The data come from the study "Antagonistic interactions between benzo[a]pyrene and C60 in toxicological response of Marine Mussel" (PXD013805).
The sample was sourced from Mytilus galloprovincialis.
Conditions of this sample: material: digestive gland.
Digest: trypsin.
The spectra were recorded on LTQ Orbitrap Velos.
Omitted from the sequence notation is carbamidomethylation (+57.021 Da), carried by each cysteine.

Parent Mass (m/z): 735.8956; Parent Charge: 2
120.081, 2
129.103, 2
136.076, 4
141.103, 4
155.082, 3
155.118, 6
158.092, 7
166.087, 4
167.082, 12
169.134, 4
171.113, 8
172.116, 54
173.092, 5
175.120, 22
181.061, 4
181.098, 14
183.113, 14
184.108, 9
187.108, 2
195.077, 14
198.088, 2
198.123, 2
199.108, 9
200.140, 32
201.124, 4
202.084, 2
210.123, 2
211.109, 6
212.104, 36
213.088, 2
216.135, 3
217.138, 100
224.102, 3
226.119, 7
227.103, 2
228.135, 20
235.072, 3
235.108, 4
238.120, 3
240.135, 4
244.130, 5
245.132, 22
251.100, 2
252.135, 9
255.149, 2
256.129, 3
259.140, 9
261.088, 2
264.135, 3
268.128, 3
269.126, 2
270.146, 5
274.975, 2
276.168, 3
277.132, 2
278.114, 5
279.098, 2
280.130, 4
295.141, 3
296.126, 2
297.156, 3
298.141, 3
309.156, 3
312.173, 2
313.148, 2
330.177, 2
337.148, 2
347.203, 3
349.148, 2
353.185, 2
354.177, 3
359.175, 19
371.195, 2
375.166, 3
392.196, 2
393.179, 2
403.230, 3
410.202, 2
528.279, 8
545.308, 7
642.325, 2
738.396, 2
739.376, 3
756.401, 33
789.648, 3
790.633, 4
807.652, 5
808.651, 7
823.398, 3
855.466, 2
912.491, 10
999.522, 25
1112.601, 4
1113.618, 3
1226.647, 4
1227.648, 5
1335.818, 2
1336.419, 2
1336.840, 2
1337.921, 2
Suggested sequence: MINISGVPNPTATR
Assignment confidence: 99%
Mods: none; Chemical formula: C62H107N19O20S; Share of listed intensity explained: 45%; Bonds covered: 10 of 13; Neutral mass: 1469.777 Da
Peak assignments:
y1+ 175.120
y2+ 276.168
y3+ 347.203
y5+ 545.308
y7+ 756.401
y8+ 855.466
y9+ 912.491
y10+ 999.522
y11+ 1112.601
y12+ 1226.647
b2+ 245.132
b3+ 359.175
y1-NH3+ 158.092
y2-NH3+ 259.140
y3-NH3+ 330.177
y5-NH3+ 528.279
y6-NH3+ 642.325
y7-H2O+ 738.396
y7-NH3+ 739.376
a2+ 217.138
int SGV-H2O 226.119
int SGV 244.130
int PTA-H2O 252.135
int PTA 270.146
int NPT-H2O 295.141
int PNP 309.156
int NPT 313.148
int PTAT 371.195
int PNPT 410.202
y12+ M+1 1227.648